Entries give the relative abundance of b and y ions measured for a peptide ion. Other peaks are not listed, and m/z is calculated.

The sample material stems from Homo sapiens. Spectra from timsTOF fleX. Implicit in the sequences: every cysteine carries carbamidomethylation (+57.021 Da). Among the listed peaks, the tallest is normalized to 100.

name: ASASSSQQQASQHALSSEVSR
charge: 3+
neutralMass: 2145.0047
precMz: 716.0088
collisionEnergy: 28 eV
mz: [600.802, 636.321, 664.326, 685.308, 700.350, 741.850, 764.379, 777.410, 828.408, 848.447, 871.924, 915.440, 946.422, 958.956, 986.454, 994.475, 1033.454]
intensity: [67, 27, 45, 57, 100, 66, 94, 43, 59, 72, 25, 75, 52, 61, 63, 46, 9]
ion: ["y11 2+", "y12 2+", "y6", "b14 2+", "y13 2+", "b15 2+", "y14 2+", "y7", "y15 2+", "y8", "y16 2+", "y17 2+", "b10", "y18 2+", "b20 2+", "y19 2+", "b11"]

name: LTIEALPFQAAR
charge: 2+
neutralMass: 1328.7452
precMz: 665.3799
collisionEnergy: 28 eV
mz: [317.193, 457.266, 592.320, 641.387, 689.373, 802.457, 873.494, 885.508, 1002.537, 1115.621]
intensity: [43, 38, 35, 36, 100, 70, 30, 28, 47, 21]
ion: ["y3", "b4", "y5", "b6", "y6", "y7", "y8", "b8", "y9", "y10"]

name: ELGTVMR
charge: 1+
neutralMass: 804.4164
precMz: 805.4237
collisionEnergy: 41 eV
mz: [243.134, 401.203, 405.228, 500.271, 563.297, 631.312, 676.381]
intensity: [100, 99, 36, 45, 47, 63, 49]
ion: ["b2", "b4", "y3", "b5", "y5", "b6", "y6"]

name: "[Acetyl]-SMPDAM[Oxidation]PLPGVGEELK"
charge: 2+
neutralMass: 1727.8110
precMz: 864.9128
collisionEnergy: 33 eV
mz: [544.207, 575.304, 674.372, 691.243, 828.446, 901.379, 1038.583, 1185.618]
intensity: [98, 41, 53, 100, 57, 75, 66, 73]
ion: ["b5", "y5", "y6", "b6", "y8", "b8", "y10", "y11"]

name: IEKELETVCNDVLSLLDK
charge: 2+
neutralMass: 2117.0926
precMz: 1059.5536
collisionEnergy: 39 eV
mz: [500.271, 575.340, 688.424, 787.492, 1376.709, 1430.683, 1505.752]
intensity: [100, 53, 63, 58, 52, 47, 25]
ion: ["b4", "y5", "y6", "y7", "y12", "b12", "y13"]

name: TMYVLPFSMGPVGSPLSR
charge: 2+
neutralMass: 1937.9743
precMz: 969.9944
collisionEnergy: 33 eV
mz: [396.159, 472.288, 495.227, 608.311, 616.341, 812.462, 852.432, 869.484, 939.464, 1000.524, 1070.505, 1087.556, 1127.526, 1331.678, 1467.701]
intensity: [100, 24, 40, 85, 12, 40, 62, 8, 31, 21, 27, 9, 8, 39, 25]
ion: ["b3", "y4", "b4", "b5", "y6", "y8", "b7", "y9", "b8", "y10", "b9", "y11", "b10", "y13", "b14"]